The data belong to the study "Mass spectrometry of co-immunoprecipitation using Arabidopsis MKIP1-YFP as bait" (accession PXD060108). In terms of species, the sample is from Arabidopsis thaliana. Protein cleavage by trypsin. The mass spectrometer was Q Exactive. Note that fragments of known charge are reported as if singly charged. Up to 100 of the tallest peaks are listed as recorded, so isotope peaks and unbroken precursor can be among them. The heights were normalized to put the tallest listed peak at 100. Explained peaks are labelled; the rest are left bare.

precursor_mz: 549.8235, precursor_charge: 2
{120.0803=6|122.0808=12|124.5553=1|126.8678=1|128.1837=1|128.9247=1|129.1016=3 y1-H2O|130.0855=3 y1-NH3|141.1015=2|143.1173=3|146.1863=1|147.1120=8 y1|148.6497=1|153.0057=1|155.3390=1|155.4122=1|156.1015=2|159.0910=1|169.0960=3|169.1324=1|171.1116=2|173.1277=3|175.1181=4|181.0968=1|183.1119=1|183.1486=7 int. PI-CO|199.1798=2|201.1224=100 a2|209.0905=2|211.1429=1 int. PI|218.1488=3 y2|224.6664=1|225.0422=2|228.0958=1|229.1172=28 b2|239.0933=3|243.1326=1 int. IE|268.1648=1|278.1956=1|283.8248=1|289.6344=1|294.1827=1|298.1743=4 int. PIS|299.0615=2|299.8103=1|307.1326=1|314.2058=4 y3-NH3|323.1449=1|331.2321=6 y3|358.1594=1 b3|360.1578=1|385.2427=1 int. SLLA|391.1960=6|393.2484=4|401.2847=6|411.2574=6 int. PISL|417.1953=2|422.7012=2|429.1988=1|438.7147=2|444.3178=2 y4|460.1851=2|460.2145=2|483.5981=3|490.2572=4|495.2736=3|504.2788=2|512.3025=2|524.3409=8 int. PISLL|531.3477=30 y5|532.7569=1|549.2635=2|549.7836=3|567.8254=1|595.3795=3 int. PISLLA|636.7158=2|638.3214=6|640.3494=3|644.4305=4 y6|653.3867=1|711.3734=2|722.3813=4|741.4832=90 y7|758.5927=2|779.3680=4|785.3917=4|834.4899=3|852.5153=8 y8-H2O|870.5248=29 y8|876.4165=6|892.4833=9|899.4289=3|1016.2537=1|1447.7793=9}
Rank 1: DIEPISLLAK
Confidence: very strong
Formula: C50H87N11O16
Calculated mass: 1097.6332 Da
Precursor error: -0.7 ppm
Bond coverage: 8 of 9
Precursor neutral mass: 1097.632 Da
Residues the ladder does not order: D1-I2